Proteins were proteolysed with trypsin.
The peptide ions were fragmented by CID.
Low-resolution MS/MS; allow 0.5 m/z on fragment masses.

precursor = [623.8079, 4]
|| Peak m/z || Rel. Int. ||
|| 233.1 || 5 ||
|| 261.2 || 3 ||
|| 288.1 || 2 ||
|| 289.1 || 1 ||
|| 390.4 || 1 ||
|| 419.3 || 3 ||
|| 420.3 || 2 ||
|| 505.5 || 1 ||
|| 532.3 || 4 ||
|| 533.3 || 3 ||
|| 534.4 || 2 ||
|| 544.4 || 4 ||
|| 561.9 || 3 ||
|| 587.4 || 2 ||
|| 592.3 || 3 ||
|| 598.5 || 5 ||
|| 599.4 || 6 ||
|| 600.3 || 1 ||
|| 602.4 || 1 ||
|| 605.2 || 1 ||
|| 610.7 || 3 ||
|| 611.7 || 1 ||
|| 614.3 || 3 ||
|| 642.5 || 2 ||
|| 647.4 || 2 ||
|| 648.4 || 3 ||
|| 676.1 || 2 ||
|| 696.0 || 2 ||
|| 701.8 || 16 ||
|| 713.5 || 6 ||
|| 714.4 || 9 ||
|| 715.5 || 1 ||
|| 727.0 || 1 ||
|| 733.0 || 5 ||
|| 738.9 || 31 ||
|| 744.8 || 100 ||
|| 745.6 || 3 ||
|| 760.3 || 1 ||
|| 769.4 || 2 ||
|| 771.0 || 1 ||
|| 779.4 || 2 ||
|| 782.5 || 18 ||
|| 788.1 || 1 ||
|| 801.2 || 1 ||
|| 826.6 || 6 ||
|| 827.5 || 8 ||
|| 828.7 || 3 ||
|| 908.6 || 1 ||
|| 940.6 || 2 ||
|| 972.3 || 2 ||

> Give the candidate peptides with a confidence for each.
FLEC[Carbamidomethyl]LNDK[Label:13C(6)15N(2)]NVETIEHSDWVK[Label:13C(6)15N(2)]
Certainty: 0.99

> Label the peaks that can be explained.
233.1	a2
261.2	b2
532.3	b4-H2O
561.9	y9^2+
676.1	y11^2+
701.8	y17^3+
733.0	y12^2+
738.9	y18-H2O^3+
744.8	y18^3+
782.5	y19^3+
972.3	y16^2+